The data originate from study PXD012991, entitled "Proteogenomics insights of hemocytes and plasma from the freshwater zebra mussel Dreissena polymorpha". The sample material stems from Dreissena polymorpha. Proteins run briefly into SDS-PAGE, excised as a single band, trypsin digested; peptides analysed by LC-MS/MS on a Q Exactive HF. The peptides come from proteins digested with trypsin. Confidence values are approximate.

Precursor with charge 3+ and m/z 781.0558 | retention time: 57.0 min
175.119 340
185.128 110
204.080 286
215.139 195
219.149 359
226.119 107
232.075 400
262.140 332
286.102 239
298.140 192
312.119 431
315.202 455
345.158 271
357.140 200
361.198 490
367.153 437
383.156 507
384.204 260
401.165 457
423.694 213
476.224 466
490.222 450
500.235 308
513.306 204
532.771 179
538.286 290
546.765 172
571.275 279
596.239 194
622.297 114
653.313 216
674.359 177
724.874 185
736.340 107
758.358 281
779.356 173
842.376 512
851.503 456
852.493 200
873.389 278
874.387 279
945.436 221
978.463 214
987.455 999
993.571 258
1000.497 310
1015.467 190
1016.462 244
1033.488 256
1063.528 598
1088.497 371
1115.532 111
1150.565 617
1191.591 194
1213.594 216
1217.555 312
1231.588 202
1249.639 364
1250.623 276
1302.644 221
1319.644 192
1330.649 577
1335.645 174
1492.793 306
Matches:
1. FVHSENQHLVSPEALDYLDK	good, 90%
Mods: none | Calculated monoisotopic mass: 2340.1386 Da | Precursor error: +3.0 ppm | Measured neutral mass: 2340.146 Da | Order not fixed by the main ion series: F1-H3, S4-Q7, P12-L15, Y17-L18, D19-K20
Assigned peaks:
219.149: a2
262.140: y2
298.140: int. PEA
384.204: b3
490.222: b8^2
538.286: y4
546.765: b9^2
653.313: y5
842.376: b7
1063.528: y9
1150.565: y10
1191.591: b10
1249.639: y11